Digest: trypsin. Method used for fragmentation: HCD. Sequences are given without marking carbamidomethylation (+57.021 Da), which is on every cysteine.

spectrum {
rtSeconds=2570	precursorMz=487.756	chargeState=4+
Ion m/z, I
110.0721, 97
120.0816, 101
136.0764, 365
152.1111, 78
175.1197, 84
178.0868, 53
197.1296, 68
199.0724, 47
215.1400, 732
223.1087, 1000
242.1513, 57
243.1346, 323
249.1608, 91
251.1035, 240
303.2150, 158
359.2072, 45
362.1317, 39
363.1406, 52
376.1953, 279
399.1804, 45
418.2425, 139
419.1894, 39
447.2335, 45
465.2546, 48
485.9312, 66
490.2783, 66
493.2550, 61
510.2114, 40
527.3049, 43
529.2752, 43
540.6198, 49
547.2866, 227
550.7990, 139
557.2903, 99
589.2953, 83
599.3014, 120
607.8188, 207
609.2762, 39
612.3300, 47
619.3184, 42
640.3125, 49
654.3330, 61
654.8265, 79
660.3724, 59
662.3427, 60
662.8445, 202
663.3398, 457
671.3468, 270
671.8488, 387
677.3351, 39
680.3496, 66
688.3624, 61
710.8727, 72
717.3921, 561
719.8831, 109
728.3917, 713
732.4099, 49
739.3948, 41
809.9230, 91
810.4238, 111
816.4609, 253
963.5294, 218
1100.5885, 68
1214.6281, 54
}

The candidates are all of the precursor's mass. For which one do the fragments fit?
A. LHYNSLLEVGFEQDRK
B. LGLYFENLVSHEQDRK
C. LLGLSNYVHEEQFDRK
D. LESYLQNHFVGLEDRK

Answer: D
Matched b and y ions: 4 for A, 3 for B, 3 for C and 17 for D.

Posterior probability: 0.99
Fragment matches:
110.0721 → immonium H
120.0816 → immonium F
136.0764 → immonium Y
152.1111 → y2^2
215.1400 → a2
223.1087 → int(SY-CO)
242.1513 → int(LQ)
243.1346 → b2
251.1035 → int(SY)
303.2150 → y2
399.1804 → int(NHF)
418.2425 → y3
485.9312 → y12^3
493.2550 → int(LQNH)
529.2752 → y4-H2O
547.2866 → y4
550.7990 → y9^2
599.3014 → y10-NH3^2
607.8188 → y10^2
660.3724 → y5
662.8445 → y11-H2O^2
663.3398 → y11-NH3^2
671.8488 → y11^2
717.3921 → y6
719.8831 → y12-NH3^2
728.3917 → y12^2
809.9230 → y13^2
810.4238 → y13^2 M+1
816.4609 → y7
963.5294 → y8
1100.5885 → y9
1214.6281 → y10